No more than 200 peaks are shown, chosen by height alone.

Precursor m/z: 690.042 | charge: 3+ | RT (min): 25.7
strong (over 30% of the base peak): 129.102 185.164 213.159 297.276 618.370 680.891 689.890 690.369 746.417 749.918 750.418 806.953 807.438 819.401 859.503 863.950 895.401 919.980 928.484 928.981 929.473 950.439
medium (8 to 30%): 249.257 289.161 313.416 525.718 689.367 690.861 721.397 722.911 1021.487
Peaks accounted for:
a2 185.16
b2 213.16
y2 289.16
y13++ 721.40
y6 746.42
y14++ 749.92
y14++ isotope 750.42
y15++ 806.95
y7 859.50
y16++ 863.95
y17-NH3++ 919.98
y17++ 928.48
y17++ isotope 928.98
Top hit: VLENNGGGNIQIISKIENR
Confidence in the match: 90%
Mods: none; Chemical formula: C87H150N28O30; Backbone bonds with an ion: 8 of 18; Taxon: Eubacterium maltosivorans; Neutral mass: 2067.104 Da; Residues whose order the peaks leave open: V1-L2, G7-I12, S14-E17, N18-R19

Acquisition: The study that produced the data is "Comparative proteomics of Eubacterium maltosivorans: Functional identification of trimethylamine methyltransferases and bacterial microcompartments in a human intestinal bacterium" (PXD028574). The origin of the sample is Eubacterium maltosivorans. The sample: material: cells; medium: basal medium with 2.5 g/L peptone and 2.5 g/L yeast extract; time: late exponential phase. Protein digestion was performed with trypsin. Data were collected with HCD fragmentation on Orbitrap Exploris 480.